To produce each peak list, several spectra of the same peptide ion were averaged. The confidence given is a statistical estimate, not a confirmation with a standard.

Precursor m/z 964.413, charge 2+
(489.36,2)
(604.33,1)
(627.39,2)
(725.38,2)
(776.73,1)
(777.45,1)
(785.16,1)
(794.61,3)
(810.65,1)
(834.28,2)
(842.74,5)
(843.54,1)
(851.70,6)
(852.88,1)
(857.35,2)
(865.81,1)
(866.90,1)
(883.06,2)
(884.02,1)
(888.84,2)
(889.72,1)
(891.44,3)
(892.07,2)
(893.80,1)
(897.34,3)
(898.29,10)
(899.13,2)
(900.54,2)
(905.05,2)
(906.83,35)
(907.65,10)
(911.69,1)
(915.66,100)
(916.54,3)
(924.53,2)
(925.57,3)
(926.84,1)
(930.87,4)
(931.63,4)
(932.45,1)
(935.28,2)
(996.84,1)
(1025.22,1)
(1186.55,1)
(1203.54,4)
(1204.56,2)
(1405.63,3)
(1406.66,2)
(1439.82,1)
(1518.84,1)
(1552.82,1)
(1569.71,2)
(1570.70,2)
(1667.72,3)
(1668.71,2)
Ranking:
1. KNS[+79.9663]ISDNFNSHDIDNK | 95%
Calculated mass: 1926.8109 Da; Order taken from the database: N2-I4, S5-D6, N7-K16
Ions assigned:
915.66: p-H3PO4^2
851.70: y15-H3PO4^2
842.74: b15-H3PO4^2
1203.54: y10
794.61: y14-H3PO4^2
925.57: y8-NH3
1405.63: y12
924.53: y8-H2O
900.54: y15^2
725.38: b6
1406.66: y12+i
1204.56: y10+i
627.39: b6-H3PO4
1570.70: b14-H3PO4+i
1569.71: b14-H3PO4

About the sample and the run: The sample under study is from Plasmodium falciparum. Frag. method: CID. Fragment tolerance: 0.5 m/z.